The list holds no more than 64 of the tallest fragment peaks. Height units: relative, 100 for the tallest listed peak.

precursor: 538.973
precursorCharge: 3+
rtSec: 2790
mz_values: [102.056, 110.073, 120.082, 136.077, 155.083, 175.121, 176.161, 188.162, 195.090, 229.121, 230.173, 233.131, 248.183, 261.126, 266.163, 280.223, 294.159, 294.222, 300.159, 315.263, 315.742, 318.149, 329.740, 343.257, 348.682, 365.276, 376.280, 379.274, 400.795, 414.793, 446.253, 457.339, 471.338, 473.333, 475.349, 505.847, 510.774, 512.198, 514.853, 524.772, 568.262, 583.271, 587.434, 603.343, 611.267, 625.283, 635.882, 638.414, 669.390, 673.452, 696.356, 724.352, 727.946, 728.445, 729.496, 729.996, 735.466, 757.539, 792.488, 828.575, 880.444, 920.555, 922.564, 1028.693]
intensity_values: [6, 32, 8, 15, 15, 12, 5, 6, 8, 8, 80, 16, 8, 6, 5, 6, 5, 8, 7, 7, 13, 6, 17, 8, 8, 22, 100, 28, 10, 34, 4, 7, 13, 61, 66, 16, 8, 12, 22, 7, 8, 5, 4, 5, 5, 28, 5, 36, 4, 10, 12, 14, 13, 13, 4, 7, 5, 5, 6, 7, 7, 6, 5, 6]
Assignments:
376.280  y1
475.349  y2
638.414  y3
735.466  y4
792.488  y5
229.121  b2
300.159  b3
568.262  b5
625.283  b6
724.352  b7
880.444  b9
457.339  y2-H2O
696.356  a7
294.159  int HGV
318.149  int GPY
110.073  Imm-H
136.077  Imm-Y
230.173  whole tag
Top candidate: IDAMHGVVGPYVK[+229.1629], probability 99%
Modified residues: a TMT 6/10/11-plex tag on K13
Elemental formula: C71[13C]4H120N17[15N]O19S
Calculated monoisotopic mass: 1613.8802 Da
Bonds covered: 10 of 12
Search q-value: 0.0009
Observed mass: 1613.897 Da
Residues the ladder does not order: I1-D2, M4-H5

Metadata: The sample: organism: Mus musculus; material: skin; treatment: vehicle (propylene glycol, ethanol, water); time: 1 week; fraction: 4. Cleavage enzyme: trypsin. Instrument and fragmentation method: Q Exactive, HCD.